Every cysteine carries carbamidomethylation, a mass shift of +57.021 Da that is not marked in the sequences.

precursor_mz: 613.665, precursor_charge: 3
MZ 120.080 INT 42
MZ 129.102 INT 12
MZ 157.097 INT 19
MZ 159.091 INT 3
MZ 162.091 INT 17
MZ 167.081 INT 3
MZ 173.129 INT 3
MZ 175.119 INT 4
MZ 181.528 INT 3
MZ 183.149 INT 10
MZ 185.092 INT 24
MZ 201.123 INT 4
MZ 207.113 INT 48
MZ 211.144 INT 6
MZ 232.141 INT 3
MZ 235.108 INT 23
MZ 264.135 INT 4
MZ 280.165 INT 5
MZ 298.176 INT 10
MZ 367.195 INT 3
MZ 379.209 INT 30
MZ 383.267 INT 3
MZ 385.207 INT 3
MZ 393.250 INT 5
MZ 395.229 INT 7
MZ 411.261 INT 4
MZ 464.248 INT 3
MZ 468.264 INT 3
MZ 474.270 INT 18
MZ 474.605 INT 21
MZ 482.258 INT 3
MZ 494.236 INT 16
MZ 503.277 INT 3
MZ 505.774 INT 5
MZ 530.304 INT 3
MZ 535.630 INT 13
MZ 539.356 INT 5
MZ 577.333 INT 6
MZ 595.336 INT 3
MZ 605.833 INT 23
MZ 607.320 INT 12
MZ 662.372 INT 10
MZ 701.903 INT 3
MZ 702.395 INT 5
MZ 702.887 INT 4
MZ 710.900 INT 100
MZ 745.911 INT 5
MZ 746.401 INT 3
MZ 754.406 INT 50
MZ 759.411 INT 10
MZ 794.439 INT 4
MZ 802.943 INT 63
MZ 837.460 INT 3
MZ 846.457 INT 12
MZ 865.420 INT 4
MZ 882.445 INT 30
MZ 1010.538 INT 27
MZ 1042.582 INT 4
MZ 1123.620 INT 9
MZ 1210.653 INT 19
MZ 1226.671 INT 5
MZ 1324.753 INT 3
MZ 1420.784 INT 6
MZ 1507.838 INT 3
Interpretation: FSPSPLSIKQFLDFGR [0.99]
PTMs: none | Elemental formula: C87H131N21O23 | Backbone bonds with an ion: 14 of 15 | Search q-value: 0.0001 | Taxon: Homo sapiens | Neutral mass: 1837.973 Da | Order not fixed by the main ion series: Q10-F11
What each peak is: 710.900 -> y12++; 802.943 -> y14++; 207.113 -> a2; 120.080 -> imm F; 379.209 -> y3; 882.445 -> y7; 1010.538 -> y8; 185.092 -> int SP; 235.108 -> b2; 605.833 -> y10++; 1210.653 -> y10; 157.097 -> int SP-CO; 494.236 -> y4; 535.630 -> y14+++; 607.320 -> y5; 846.457 -> y15++; 298.176 -> int SPL; 183.149 -> int PL-CO; 662.372 -> y11++; 1123.620 -> y9; 395.229 -> int PSPL; 1420.784 -> y12; 211.144 -> int PL; 280.165 -> int SPL-H2O; 505.774 -> y8++; 745.911 -> y13-NH3++; 539.356 -> int PLSIK; 702.395 -> y12-NH3++; 865.420 -> y7-NH3; 411.261 -> int PLSI; 201.123 -> int LS; 175.119 -> y1; 167.081 -> int SP-H2O; 385.207 -> int SPLS; 173.129 -> int LS-CO; 701.903 -> y12-H2O++; 482.258 -> int PSPLS; 503.277 -> y13+++; 837.460 -> y15-H2O++; 232.141 -> y2; 1507.838 -> y13

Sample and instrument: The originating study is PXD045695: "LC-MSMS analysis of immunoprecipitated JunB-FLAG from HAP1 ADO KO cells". The sample material stems from Homo sapiens. Experimental condition: strain: HAP1; material: cells; genotype: ADO knockout, transfected with JUNB-FLAG plasmid; health: chronic myelogenous leukemia derived cell line; treatment: non-targeting control siRNA; dose: 25 nM siRNA; medium: IMDM; extract: JUNB-FLAG immunoprecipitation (Flag-Trap), Arg-C digest. MS instrument: Orbitrap Eclipse | fragmentation: HCD.